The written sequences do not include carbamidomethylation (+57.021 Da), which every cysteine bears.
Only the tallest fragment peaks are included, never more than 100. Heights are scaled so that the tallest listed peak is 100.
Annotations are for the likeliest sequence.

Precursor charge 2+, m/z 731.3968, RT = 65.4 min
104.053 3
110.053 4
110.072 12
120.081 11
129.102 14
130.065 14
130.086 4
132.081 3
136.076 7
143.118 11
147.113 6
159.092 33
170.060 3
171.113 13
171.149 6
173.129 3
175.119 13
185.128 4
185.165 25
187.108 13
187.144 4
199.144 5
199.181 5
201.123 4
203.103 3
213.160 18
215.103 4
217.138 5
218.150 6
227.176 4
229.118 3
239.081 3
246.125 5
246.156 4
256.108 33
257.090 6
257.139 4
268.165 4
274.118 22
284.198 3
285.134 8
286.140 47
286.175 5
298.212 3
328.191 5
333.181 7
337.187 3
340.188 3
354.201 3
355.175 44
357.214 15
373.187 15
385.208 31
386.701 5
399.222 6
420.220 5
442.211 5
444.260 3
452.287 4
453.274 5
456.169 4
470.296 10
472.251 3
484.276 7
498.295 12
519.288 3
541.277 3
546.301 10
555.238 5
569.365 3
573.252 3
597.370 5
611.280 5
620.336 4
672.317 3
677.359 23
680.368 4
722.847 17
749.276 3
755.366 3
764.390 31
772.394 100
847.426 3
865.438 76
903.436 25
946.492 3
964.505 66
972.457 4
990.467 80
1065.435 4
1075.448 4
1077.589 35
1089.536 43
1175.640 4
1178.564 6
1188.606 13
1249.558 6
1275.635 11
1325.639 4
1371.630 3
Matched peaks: 175.119 is y1 +R | 246.156 is y2 +A | 420.220 is y4 +SS | 519.288 is y5 +V | 620.336 is y6 +T | 677.359 is y7 +G | 764.390 is y8 +S | 865.438 is y9 +T | 964.505 is y10 +V | 1077.589 is y11 +L | 171.113 is b2 +GL | 286.140 is b3 +D | 385.208 is b4 +V | 498.295 is b5 +L | 847.426 is y9-18 | 946.492 is y10-18 | 143.118 is a2 | 357.214 is a4 | 470.296 is a5
Best hit: GLDVLVTSGTVSSAR
P(correct): 99%
Close rivals: none
Modifications: none
Molecular formula: C61H108N18O23
Calculated monoisotopic mass: 1460.7835 Da
Mass error: -3.0 ppm
Matched intensity: 33%
Backbone bonds with an ion: 12 of 14

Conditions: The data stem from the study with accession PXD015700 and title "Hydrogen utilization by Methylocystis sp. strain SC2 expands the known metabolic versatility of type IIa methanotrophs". Organism: Methylocystis hydrogenophila. The sample: strain: SC2; material: cells. Cleavage enzyme: trypsin. Tandem mass spectra were obtained on Q Exactive.